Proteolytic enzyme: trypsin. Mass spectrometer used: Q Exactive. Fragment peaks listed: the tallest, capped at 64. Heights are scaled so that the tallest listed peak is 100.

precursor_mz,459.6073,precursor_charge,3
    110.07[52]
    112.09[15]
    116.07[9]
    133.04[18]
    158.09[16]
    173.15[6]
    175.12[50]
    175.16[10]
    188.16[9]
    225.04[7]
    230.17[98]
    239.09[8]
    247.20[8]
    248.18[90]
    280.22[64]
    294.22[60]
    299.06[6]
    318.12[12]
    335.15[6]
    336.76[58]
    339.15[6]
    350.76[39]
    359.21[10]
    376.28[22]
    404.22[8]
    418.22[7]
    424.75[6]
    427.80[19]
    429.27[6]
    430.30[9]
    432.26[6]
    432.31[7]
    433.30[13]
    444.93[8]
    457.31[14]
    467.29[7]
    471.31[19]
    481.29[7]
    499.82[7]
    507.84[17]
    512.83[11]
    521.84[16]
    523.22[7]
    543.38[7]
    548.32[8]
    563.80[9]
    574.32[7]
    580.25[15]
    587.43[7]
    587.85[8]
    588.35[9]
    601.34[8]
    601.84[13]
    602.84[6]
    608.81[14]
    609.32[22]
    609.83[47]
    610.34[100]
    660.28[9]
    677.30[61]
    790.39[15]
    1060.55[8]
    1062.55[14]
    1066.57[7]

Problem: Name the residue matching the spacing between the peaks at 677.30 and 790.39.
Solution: The gap is 113.09, which matches leucine or isoleucine (L/I), residue mass 113.08.

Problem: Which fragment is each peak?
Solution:
R-NH3 immonium 112.09
C(cam) immonium 133.04
y1-NH3 158.09
y1 175.12
intact tag 230.17
b1 2+ 294.22
y2-NH3 318.12
y2 335.15
y6 2+ 339.15
b2 2+ 350.76
b4 2+ 427.80
b5 2+ 471.31
b6-H2O 2+ 512.83
b6 2+ 521.84
y4 523.22
y5 580.25
b1 587.43
y6-NH3 660.28
y6 677.30
y7 790.39

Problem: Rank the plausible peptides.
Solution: {"[+229.1629]-K[+229.1629]LPGSTC[+57.0215]R": "very strong, 99%"}